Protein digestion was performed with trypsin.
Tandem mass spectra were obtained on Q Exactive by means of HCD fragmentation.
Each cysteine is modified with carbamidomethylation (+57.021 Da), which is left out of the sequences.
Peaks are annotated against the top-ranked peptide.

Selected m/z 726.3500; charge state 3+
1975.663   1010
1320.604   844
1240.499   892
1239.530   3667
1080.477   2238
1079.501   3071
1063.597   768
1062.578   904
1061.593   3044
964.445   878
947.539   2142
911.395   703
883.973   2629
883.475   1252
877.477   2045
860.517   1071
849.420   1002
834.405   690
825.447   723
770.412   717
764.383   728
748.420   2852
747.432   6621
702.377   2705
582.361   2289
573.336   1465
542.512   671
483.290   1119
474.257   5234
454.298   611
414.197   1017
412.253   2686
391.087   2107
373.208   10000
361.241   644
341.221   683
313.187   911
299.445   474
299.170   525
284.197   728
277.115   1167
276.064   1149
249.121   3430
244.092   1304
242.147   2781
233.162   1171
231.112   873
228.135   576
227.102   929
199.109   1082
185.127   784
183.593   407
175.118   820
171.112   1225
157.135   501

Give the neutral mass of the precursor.
2176.028 Da, which is the difference m/z − 1.00728 multiplied by 3.

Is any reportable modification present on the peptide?
No.

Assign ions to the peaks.
373.208 (y3); 474.257 (y4); 702.377 (y6); 849.420 (y7); 964.445 (y8); 1079.501 (y9); 1239.530 (y10); 171.112 (b2); 284.197 (b3); 412.253 (b4); 483.290 (b5); 582.361 (b6); 825.447 (b8); 299.170 (QAV internal); 313.187 (IQA internal); 341.221 (VIQ internal); 414.197 (QAVD internal)

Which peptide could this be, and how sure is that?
{"AVIQAVDQICDDFEVTPEK": "99%"}

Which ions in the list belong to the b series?
b2, b3, b4, b5, b6 and b8.

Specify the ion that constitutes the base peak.
m/z 373.208, ion y3, the last 3 residues (PEK), charge 1+.